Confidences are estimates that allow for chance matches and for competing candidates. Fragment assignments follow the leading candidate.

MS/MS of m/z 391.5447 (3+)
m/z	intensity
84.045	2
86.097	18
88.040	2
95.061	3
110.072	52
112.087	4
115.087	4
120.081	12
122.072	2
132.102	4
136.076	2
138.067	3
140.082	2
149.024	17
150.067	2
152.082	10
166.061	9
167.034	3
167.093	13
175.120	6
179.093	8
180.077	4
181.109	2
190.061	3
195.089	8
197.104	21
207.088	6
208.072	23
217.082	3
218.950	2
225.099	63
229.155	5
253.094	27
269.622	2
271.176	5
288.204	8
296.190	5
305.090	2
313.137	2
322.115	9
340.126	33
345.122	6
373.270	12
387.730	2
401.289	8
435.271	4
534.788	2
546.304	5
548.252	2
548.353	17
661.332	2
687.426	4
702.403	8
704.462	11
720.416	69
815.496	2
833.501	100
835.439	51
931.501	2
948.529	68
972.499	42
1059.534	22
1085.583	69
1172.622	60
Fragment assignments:
- 132.102: y1 +L
- 288.204: y2 +R
- 401.289: y3 +I
- 548.353: y4 +F
- 704.462: y5 +R
- 833.501: y6 +E
- 948.529: y7 +D
- 1085.583: y8 +H
- 225.099: b2 +SH
- 340.126: b3 +D
- 313.137: b5^2 +ER
- 271.176: y2-NH3
- 687.426: y5-NH3
- 815.496: y6-H2O
- 931.501: y7-NH3
- 534.788: y8-NH3^2
- 207.088: b2-H2O
- 322.115: b3-H2O
- 197.104: a2
- 1172.622: precursor
- 253.094: internal HD
- 546.304: internal ERFI
- 84.045: immonium E-H2O
- 86.097: immonium L/I
- 88.040: immonium D
- 110.072: immonium H
- 112.087: immonium R-NH3
- 120.081: immonium F
Leading candidate: SHDERFIRL (99%)
Mods: none | Elemental formula: C51H81N17O15 | Theoretical neutral mass: 1171.6098 Da | Mass error: +2.1 ppm | Matched intensity: 63% | Backbone bonds with an ion: 8 of 8 | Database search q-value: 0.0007 | Observed mass: 1171.612 Da | Residues the ladder does not order: none

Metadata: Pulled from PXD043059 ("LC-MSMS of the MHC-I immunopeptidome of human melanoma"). Organism(s): Homo sapiens. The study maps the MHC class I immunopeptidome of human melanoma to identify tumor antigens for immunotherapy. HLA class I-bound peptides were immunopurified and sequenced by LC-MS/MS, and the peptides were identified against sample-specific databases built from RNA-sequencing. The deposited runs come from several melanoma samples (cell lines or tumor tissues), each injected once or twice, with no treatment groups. Sample conditions: extract: MHC class I immunoprecipitated peptides. The peptides were not produced by a protease digestion step. MS instrument: orbitrap.